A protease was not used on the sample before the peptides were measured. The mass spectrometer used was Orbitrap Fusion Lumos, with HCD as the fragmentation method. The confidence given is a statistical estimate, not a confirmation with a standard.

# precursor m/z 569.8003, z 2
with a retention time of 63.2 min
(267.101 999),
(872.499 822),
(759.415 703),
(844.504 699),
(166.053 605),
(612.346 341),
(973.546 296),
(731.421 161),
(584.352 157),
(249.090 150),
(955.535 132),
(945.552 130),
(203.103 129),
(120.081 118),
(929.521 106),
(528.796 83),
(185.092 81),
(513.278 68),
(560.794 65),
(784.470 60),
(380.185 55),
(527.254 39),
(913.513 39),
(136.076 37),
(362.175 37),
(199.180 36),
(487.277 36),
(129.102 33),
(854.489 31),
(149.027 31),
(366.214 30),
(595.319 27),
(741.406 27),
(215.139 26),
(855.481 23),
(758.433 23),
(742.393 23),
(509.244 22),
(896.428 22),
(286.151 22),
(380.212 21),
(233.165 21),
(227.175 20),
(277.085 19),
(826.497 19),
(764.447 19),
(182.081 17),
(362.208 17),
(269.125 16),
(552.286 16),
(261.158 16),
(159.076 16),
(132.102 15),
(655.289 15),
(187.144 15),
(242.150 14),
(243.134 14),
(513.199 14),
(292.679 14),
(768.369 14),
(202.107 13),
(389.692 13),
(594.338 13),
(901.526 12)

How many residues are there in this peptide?
9 residues.

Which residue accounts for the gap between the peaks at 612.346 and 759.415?
The peaks are 147.069 apart, matching phenylalanine (F) with residue mass 147.068.

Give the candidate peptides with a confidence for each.
1) ERLNVFITM[Oxidation]	99%

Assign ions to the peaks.
267.101 [y2], 872.499 [b7], 759.415 [b6], 844.504 [a7], 166.053 [y1], 612.346 [b5], 973.546 [b8], 731.421 [a6], 584.352 [a5], 249.090 [y2-18], 955.535 [b8-18], 945.552 [a8], 203.103 [y2-64], 120.081 [Imm-F], 513.278 [b4], 560.794 [parent-18(2+)], 380.185 [y3], 527.254 [y4], 362.175 [y3-18], 487.277 [b8(2+)], 854.489 [b7-18], 595.319 [b5-17], 741.406 [b6-18], 215.139 [internal IT], 742.393 [b6-17], 509.244 [y4-18], 286.151 [b2], 380.212 [b6(2+)], 233.165 [internal FI-28], 362.208 [internal FIT], 269.125 [b2-17], 261.158 [internal FI], 187.144 [internal IT-28], 594.338 [b5-18]